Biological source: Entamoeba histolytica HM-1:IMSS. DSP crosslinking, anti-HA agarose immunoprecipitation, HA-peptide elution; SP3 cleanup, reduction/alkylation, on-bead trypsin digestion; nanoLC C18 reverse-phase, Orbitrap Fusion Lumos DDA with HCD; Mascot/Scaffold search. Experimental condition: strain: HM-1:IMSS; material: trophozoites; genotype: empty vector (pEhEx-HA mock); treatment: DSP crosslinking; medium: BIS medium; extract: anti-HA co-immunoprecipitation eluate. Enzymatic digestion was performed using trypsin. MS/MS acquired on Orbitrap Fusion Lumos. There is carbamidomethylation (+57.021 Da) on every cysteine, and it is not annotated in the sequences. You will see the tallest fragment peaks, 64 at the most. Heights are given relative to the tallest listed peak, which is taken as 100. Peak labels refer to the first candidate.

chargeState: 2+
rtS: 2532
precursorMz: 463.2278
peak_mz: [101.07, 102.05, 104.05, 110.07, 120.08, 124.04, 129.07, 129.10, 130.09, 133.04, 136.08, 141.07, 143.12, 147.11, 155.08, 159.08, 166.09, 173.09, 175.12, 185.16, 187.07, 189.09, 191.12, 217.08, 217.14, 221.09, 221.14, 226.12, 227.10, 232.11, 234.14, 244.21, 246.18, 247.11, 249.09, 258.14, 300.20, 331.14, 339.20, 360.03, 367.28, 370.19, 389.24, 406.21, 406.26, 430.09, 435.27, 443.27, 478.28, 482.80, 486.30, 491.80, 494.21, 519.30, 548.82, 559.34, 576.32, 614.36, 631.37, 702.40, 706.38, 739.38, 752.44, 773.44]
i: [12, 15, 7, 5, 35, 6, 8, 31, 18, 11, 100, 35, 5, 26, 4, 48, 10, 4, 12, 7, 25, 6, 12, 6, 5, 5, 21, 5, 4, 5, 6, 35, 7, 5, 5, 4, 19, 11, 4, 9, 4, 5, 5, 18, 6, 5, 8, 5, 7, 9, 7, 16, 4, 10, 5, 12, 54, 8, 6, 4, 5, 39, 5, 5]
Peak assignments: 147.11 -> y_1, 246.18 -> y_2, 406.21 -> y_3, 519.30 -> y_4, 576.32 -> y_5, 739.38 -> y_6, 370.19 -> y_6 2+, 187.07 -> b_2, 129.10 -> y_1-H2O, 130.09 -> y_1-NH3, 159.08 -> a_2, 221.09 -> int(YG), 331.14 -> int(GLC), 494.21 -> int(YGLC), 102.05 -> imm E, 133.04 -> imm C(cam), 136.08 -> imm Y
Proposed peptide: GEYGLCVK 0.99
Elemental formula: C40H64N10O13S | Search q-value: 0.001 | Precursor neutral mass: 924.441 Da